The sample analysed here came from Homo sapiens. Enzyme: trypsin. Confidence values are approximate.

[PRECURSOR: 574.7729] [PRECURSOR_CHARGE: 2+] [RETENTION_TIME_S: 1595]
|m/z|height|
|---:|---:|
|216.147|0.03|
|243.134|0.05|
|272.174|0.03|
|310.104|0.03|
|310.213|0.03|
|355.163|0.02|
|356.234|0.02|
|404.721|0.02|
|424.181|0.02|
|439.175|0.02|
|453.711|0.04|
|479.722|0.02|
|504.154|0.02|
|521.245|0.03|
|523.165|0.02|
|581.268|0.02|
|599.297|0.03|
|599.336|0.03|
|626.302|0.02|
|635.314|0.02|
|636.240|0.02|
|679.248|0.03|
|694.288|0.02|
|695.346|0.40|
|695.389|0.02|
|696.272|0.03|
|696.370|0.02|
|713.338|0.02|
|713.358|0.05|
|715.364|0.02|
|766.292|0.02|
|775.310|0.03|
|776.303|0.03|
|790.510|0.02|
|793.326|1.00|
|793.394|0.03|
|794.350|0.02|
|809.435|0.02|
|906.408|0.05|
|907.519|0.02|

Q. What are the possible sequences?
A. ELIPQES(ph)PR
Reliability: secure, 99%

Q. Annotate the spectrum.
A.
- 243.134: b2
- 272.174: y2
- 355.163: int PQE
- 404.721: y7-H3PO4++
- 439.175: y3
- 453.711: y7++
- 679.248: y5-NH3
- 695.346: y6-H3PO4
- 696.272: y5
- 775.310: y6-H2O
- 776.303: y6-NH3
- 793.326: y6
- 906.408: y7

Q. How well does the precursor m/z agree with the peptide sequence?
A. The theoretical value, m/z 574.7710, yields a relative error of +3.3 ppm.

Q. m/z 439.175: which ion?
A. The ion y3 gives the peak at m/z 439.175; it corresponds to the last 3 residues (SPR), charge 1+.

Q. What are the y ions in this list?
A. y2, y3, y5, y6 and y7.

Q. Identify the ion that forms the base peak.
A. Ion y6 is the peak at m/z 793.326: the last 6 residues (PQESPR), charge 1+.